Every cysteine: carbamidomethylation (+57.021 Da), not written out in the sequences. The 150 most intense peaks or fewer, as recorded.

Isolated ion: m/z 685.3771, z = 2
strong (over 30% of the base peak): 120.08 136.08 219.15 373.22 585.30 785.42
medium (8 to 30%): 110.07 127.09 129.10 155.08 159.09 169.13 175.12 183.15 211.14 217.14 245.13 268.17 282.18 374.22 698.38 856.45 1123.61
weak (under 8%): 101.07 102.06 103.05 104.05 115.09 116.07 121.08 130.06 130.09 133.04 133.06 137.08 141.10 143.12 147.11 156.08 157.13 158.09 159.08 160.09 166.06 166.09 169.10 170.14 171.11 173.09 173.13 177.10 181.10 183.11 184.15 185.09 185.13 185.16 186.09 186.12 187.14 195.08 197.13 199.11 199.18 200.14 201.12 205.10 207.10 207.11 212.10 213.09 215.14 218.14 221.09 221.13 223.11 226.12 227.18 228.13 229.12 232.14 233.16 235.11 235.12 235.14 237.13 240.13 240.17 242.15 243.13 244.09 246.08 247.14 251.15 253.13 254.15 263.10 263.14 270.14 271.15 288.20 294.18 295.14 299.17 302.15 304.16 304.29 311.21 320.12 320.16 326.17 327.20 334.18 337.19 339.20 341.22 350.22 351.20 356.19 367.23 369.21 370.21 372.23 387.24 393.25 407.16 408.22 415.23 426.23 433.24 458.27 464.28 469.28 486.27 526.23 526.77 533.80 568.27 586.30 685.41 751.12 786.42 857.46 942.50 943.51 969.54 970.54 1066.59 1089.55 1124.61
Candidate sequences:
- VFGPLASLPDPTR, high
Mass error: -0.4 ppm | Explained intensity: 58% | Bonds covered: 9 of 12 | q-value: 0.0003 | Protein match: Lethal giant larvae homologue 2 domain-containing protein (BOX15_Mlig021097g1, A0A267EPQ3) | Location: 468-480 | Species: Macrostomum lignano | Neutral mass: 1368.740 Da | Stretches of unproven order: V1-F2, P9-D10, P11-T12
Assigned peaks:
120.08: immonium F
373.22: y3
219.15: a2
585.30: y5
785.42: y7
183.15: internal PL-28
856.45: y8
155.08: internal GP
175.12: y1
127.09: internal GP-28
211.14: internal PL
268.17: internal GPL
282.18: internal PLA
1123.61: y11
374.22: y3 isotope
698.38: y6
121.08: immonium F isotope
247.14: b2
339.20: internal GPLA
356.19: y3-17
786.42: y7 isotope
969.54: y9
201.12: internal SL
857.46: y8 isotope
171.11: internal PT-28
586.30: y5 isotope
1124.61: y11 isotope
205.10: internal FG
1066.59: y10
304.16: b3
568.27: y5-17
157.13: internal LA-28
199.11: internal PT
213.09: internal PD
185.09: internal PD-28
158.09: y1-17
302.15: internal FGP
173.13: internal SL-28
369.21: internal PLAS
181.10: internal PT-18
415.23: internal FGPL
159.08: internal AS
183.11: internal SL-18
177.10: internal FG-28
185.13: internal LA
533.80: y10^2+
970.54: y9 isotope
184.15: internal PL-28 isotope
326.17: internal LPD

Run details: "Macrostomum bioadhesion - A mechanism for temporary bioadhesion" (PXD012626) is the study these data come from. The sample was sourced from Macrostomum lignano. The sample: strain: DV1. Protease for the digest: trypsin. Recorded with HCD fragmentation (instrument: Q Exactive).